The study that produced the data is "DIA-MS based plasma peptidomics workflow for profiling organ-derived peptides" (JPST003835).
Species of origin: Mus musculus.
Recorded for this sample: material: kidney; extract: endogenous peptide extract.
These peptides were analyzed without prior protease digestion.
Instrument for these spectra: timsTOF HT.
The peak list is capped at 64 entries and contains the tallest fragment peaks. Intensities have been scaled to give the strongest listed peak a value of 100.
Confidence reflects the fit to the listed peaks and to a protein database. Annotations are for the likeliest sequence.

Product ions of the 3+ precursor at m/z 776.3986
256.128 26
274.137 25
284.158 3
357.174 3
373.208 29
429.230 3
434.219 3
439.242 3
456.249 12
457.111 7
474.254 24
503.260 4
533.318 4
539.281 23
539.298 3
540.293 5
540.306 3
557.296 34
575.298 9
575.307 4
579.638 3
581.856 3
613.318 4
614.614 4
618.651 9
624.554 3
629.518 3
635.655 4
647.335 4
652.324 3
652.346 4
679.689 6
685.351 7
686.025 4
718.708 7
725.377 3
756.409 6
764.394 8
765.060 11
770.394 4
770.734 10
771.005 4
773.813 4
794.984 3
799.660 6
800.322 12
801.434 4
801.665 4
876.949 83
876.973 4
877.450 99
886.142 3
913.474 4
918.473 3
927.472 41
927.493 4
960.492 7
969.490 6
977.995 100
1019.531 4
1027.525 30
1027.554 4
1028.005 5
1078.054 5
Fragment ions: 756.409 y15++, 876.949 y18++, 927.472 y19++, 977.995 y20++, 1027.525 y21++, 685.351 y21+++, 274.137 b3, 373.208 b4, 474.254 b5, 575.307 b6, 913.474 b10, 357.174 y4-NH3, 918.473 y19-H2O++, 969.490 y20-NH3++, 256.128 b3-H2O, 456.249 b5-H2O, 557.296 b6-H2O, 770.394 p-H2O+++, 770.734 p-NH3+++, 539.281 internal-PGSPSL, 877.450 y18++ iso1
Leading candidate: SSVVTTPGSPSLGRHPGAHQGNLA
Confidence in the match: fairly high, 90%
PTMs: none
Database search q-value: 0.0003
Species: Mus musculus
Order taken from the database: S1-V3, P7-S9, S11-A24